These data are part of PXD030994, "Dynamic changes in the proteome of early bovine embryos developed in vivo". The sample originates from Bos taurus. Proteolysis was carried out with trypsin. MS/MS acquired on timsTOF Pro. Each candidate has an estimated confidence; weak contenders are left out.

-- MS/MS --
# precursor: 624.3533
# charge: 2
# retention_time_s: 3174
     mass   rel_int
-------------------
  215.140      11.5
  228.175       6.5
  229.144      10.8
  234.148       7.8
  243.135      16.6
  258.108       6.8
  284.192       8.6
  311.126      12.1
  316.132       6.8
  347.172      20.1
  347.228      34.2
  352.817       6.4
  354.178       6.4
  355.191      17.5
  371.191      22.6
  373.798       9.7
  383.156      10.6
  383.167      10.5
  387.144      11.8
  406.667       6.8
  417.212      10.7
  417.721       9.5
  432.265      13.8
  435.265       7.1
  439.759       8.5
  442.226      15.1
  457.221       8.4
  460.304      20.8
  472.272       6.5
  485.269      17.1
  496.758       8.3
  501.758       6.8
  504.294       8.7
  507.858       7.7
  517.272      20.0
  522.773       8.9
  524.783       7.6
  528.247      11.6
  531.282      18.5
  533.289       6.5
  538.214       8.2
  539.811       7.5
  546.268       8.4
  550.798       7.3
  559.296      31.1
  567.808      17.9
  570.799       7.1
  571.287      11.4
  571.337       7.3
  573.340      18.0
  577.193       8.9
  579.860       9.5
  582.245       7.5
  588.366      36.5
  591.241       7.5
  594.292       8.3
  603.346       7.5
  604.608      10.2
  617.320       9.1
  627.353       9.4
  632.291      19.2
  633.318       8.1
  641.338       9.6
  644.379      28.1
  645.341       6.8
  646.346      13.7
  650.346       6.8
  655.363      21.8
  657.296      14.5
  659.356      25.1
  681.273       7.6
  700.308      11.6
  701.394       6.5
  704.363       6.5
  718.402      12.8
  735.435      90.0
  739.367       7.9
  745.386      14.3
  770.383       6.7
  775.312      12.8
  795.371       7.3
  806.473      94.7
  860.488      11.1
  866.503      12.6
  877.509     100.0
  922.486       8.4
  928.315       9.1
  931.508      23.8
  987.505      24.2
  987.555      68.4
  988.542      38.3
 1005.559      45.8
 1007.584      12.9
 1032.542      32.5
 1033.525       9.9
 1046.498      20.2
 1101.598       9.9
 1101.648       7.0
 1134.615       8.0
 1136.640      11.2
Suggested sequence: IEQAAFQIISK, confident
Elemental formula: C57H94N14O17
Monoisotopic mass: 1246.6921 Da
Matched intensity: 46%
Backbone bonds with an ion: 10 of 10
Source protein: A-kinase anchoring protein 1 (AKAP1, E1BMU6)
Residues: 280-290
Stretches of unproven order: none
What each peak is: 215.140: a2+, 234.148: y2+, 243.135: b2+, 258.108: int. EQ, 347.172: int. AFQ, 347.228: y3+, 371.191: b3+, 442.226: b4+, 460.304: y4+, 559.296: y10-NH3++, 567.808: y10++, 571.337: y5-NH3+, 588.366: y5+, 718.402: y6-NH3+, 735.435: y6+, 770.383: b7-H2O+, 806.473: y7+, 860.488: y8-NH3+, 877.509: y8+, 987.555: y9-H2O+, 988.542: y9-NH3+, 1005.559: y9+, 1101.598: b10+, 1134.615: y10+